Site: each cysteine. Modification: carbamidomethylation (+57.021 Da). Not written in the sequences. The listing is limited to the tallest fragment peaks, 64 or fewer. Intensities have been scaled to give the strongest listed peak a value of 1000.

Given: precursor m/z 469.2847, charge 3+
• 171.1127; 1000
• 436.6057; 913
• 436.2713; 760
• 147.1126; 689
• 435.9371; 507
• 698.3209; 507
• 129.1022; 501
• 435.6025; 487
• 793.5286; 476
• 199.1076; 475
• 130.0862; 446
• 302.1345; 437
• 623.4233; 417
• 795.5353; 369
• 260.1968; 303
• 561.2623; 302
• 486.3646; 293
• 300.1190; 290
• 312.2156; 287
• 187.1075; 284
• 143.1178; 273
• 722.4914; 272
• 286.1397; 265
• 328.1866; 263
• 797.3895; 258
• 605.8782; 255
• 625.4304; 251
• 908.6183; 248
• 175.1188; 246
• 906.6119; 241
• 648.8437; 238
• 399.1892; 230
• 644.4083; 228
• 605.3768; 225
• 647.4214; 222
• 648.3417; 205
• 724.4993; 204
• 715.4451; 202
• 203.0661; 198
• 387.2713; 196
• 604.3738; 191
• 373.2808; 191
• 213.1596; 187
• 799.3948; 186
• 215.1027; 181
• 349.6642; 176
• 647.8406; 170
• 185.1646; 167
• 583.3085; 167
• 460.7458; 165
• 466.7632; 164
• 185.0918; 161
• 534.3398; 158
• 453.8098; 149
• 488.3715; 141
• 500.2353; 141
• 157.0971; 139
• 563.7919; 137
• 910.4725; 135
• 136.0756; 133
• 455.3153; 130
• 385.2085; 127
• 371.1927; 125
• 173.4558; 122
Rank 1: TPSDVLAVHLLLK (99%)
PTMs: none
Calculated mass: 1404.8341 Da
Precursor error: -1.3 ppm
Matched intensity: 58%
Protein: Phosphoenolpyruvate carboxylase (ppc, Q8X743)
Residues the ladder does not order: D4-V5
What each peak is:
- y1, 147.1126
- y2, 260.1968
- y3, 373.2808
- y4, 486.3646
- y5, 623.4233
- y5^2, 312.2156
- y6, 722.4914
- y7, 793.5286
- y8, 906.6119
- y8^2, 453.8098
- y11^2, 604.3738
- y12^3, 435.6025
- b2, 199.1076
- b3, 286.1397
- b5, 500.2353
- b9^2, 460.7458
- y1-H2O, 129.1022
- y1-NH3, 130.0862
- a2, 171.1127
- internal PSD, 300.1190
- internal SDV, 302.1345
- internal DVL, 328.1866
- internal PSDV, 399.1892
- internal PSDVLA, 583.3085
- y12^3+i, 435.9371
- y12^3+2i, 436.2713
- y12^3+3i, 436.6057

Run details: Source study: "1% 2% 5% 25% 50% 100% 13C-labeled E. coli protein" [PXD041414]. The sample is from Escherichia coli. The sample: material: cells; medium: M9 minimal medium with glucose; extract: TCA-acetone protein extract, FASP tryptic digest; treatment: 13C-glucose labelling; dose: 5% 13C atom abundance. Proteolytic enzyme: trypsin. Spectra were acquired by HCD fragmentation; the instrument was Orbitrap Fusion.